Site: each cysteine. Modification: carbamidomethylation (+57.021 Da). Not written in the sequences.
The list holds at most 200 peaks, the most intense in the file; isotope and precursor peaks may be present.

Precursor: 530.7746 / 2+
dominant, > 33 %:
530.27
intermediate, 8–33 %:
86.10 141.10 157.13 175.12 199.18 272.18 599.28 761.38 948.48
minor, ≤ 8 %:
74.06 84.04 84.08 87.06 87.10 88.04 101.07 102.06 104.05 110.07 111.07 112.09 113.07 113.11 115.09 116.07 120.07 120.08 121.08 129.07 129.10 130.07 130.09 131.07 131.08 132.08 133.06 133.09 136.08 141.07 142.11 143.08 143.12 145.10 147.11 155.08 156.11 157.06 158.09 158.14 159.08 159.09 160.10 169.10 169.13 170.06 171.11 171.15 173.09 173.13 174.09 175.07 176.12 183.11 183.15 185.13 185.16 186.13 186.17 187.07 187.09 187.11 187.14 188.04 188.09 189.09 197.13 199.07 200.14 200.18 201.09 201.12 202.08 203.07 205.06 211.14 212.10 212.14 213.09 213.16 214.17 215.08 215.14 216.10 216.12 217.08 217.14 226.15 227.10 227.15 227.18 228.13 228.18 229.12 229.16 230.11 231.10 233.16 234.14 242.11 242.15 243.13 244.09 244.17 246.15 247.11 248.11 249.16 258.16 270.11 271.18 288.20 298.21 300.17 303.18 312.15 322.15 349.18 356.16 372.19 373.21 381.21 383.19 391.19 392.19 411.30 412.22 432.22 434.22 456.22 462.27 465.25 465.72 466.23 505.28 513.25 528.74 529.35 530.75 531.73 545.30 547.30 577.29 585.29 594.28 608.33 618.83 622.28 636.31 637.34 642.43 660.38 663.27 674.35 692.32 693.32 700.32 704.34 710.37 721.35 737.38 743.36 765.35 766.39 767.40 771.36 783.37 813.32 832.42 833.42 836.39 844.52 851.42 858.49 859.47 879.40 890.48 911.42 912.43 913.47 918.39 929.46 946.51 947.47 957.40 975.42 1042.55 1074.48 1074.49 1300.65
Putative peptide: LWSELEQR
P(correct): 99%
Calculated mass: 1059.5349 Da
Mass error: -0.2 ppm
Explained intensity: 27%
Bond coverage: 7 of 7
Order not fixed by the main ion series: none
Marked peaks: 175.12 y1, 303.18 y2, 432.22 y3, 545.30 y4, 674.35 y5, 761.38 y6, 947.47 y7, 300.17 b2, 158.09 y1-NH3, 743.36 y6-H2O, 372.19 y6-H2O(2+), 929.46 y7-H2O, 465.72 y7-NH3(2+), 272.18 a2, 84.04 imm(E-H2O), 86.10 imm(L/I), 101.07 imm(Q), 102.06 imm(E), 112.09 imm(R-NH3), 159.09 imm(W), 87.10 imm(L/I) iso1, 160.10 imm(W) iso1, 176.12 y1 iso1

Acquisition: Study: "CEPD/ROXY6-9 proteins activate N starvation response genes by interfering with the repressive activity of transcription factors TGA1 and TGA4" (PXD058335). Biological source: Arabidopsis thaliana. Conditions of this sample: strain: Col-0; material: root; treatment: biotin 150 µM, 1 h; extract: streptavidin pull-down of biotinylated proteins. Protein cleavage by trypsin. Measured on Q Exactive HF. Note that fragments of known charge are reported as if singly charged.